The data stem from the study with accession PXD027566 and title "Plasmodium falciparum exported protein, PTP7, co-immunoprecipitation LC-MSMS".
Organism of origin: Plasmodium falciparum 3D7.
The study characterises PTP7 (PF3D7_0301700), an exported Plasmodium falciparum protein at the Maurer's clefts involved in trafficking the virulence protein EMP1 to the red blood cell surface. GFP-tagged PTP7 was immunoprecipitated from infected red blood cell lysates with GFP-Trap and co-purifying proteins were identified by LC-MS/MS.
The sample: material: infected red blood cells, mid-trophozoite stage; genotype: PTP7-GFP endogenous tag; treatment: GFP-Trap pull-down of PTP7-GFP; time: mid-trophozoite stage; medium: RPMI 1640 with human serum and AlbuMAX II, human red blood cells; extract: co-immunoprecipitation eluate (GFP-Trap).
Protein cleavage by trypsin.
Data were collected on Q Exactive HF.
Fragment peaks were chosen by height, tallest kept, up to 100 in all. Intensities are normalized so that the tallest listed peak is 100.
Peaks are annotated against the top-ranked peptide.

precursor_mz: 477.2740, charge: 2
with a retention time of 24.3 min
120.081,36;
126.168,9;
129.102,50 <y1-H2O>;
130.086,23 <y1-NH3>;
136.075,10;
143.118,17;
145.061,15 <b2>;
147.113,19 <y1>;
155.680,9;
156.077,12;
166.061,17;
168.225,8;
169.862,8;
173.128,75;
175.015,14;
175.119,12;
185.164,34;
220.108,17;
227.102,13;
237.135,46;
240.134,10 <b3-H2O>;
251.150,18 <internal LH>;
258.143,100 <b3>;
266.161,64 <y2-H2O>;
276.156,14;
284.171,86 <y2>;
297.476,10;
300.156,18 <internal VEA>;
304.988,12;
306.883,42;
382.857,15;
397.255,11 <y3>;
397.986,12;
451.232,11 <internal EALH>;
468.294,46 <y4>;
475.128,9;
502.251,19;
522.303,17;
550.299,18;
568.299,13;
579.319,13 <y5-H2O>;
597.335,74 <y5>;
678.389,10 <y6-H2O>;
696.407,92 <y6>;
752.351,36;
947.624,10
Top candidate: SGIVEALHK
Reliability: very high, 99%
Monoisotopic mass: 952.5342 Da
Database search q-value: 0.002
From protein: Translocon component PTEX88 (PF3D7_1105600, Q8IIU7)
Residues: 373-381
Precursor neutral mass: 952.533 Da
Stretches of unproven order: S1-G2